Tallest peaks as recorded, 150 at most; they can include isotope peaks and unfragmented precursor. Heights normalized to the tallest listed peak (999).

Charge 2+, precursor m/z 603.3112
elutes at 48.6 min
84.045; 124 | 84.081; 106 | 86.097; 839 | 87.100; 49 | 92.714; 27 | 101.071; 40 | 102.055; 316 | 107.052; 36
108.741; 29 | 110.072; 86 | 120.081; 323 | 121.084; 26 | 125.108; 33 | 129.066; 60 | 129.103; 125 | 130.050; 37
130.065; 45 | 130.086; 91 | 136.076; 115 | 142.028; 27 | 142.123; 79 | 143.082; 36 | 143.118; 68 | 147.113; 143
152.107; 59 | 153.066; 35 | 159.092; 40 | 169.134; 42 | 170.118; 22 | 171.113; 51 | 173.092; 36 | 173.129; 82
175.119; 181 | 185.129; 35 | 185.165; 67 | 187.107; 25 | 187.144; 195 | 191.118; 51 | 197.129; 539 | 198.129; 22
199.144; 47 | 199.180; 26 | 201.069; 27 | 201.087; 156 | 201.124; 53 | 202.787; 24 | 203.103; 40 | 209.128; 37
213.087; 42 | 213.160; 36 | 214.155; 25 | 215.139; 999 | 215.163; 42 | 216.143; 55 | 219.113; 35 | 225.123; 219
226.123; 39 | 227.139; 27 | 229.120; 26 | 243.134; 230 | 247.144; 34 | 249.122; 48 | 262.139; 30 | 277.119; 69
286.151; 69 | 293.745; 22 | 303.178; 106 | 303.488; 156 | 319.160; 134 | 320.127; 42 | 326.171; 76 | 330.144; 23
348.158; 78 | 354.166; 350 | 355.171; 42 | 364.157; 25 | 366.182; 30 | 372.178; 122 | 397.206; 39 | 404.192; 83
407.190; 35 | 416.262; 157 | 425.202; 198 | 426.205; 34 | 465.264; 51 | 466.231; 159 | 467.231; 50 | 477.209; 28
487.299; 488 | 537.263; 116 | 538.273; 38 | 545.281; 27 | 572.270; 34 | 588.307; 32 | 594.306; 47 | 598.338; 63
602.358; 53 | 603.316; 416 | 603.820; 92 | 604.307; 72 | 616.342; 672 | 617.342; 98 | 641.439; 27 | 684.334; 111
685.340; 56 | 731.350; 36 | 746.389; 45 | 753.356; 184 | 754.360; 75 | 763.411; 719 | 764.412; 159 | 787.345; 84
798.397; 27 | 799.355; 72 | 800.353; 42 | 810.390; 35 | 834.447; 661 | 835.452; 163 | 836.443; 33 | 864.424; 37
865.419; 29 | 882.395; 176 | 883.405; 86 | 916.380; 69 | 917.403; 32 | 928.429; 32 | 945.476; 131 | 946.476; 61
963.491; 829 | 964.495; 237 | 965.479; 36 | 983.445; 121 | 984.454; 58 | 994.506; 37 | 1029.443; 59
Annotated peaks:
y1 +R 175.119
y2 +Q 303.178
y3 +L 416.262
y4 +A 487.299
y5 +E 616.342
y6 +F 763.411
y7 +A 834.447
y8 +E 963.491
b2 +EI 243.134
b3 +E 372.178
y2-NH3 286.151
y6-NH3 746.389
y8-H2O 945.476
b2-H2O 225.123
b3-H2O 354.166
b4-H2O 425.202
b5-H2O 572.270
a1 102.055
a2 215.139
precursor-H2O++ 594.306
precursor++ 603.316
int(EA-CO) 173.092
int(AL) 185.129
int(AF-CO) 191.118
int(EA) 201.087
int(AF) 219.113
int(FE-CO) 249.122
int(FE) 277.119
int(EAF-H2O) 330.144
int(EAF) 348.158
E-H2O immonium 84.045
L/I immonium 86.097
Q immonium 101.071
F immonium 120.081
L/I immonium 13C 87.100
F immonium 13C 121.084
a2 13C 216.143
b3-H2O 13C 355.171
b4-H2O 13C 426.205
precursor++ 13C 603.820
y5 13C 617.342
y6 13C 764.412
y7 13C 835.452
y8-H2O 13C 946.476
y8 13C 964.495
Sequences that fit: {"EIEAFEALQR": "very high, 99%"}
Formula: C53H84N14O18
Precursor error: -0.8 ppm
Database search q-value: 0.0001
Taxon: Drosophila melanogaster

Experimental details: Organism of origin: Drosophila melanogaster. The study examines how synthetic foldamers that mimic double-stranded DNA affect the chromatin-bound proteome, with a focus on interference with the origin recognition complex. Drosophila cells were grown with 10 µM foldamer or without foldamer for 48 h, then separated into subcellular fractions for proteomic comparison. Recorded for this sample: material: cultured cells; medium: Schneider's Drosophila medium; time: 48 h. Proteins were subjected to digestion with trypsin. Mass spectrometer Q Exactive HF, fragmentation HCD.